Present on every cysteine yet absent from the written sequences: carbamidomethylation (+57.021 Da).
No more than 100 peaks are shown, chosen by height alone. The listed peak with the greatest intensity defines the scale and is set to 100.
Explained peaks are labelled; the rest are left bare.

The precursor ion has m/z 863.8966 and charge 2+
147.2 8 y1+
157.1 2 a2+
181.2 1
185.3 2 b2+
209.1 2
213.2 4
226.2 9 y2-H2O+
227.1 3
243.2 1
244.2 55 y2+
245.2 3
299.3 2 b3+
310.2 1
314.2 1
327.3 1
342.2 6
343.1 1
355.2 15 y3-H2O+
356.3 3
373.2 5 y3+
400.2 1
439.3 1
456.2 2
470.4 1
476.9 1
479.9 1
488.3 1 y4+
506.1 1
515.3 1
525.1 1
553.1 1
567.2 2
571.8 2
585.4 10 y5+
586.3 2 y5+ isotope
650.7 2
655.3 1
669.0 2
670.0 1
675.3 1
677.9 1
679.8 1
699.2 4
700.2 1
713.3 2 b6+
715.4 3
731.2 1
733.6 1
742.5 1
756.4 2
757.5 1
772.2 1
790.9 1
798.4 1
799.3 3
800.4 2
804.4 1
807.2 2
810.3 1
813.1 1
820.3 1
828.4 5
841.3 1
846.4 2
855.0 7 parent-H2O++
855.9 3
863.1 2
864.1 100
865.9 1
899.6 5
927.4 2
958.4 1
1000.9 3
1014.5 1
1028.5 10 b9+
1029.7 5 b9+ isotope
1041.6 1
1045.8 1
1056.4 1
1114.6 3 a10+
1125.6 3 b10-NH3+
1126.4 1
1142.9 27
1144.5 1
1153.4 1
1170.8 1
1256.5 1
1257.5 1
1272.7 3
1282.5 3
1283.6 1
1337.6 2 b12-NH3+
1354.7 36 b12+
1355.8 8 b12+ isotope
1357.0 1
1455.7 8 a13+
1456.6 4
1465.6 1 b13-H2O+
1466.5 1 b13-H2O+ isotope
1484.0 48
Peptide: LANEERDAENPDEPK
ID confidence: almost certain, 99%
Modifications: none
Monoisotopic mass: 1725.7806 Da
Matched intensity: 39%
Bond coverage: 9 of 14
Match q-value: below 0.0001
Protein match: Rab3 GTPase-activating protein non-catalytic subunit (RAB3GAP2, Q9H2M9)
Location: 958-972
Species: Homo sapiens
Precursor neutral mass: 1725.779 Da

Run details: Organisms in this study: Homo sapiens and Human coronavirus OC43. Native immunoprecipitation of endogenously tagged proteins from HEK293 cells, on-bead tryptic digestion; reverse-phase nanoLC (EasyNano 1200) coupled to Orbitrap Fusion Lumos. Sample conditions: strain: HEK293; material: cells. Proteolytic enzyme: trypsin. Acquired on Orbitrap Fusion Lumos with HCD. MS2 resolution: low (0.5 m/z tolerance).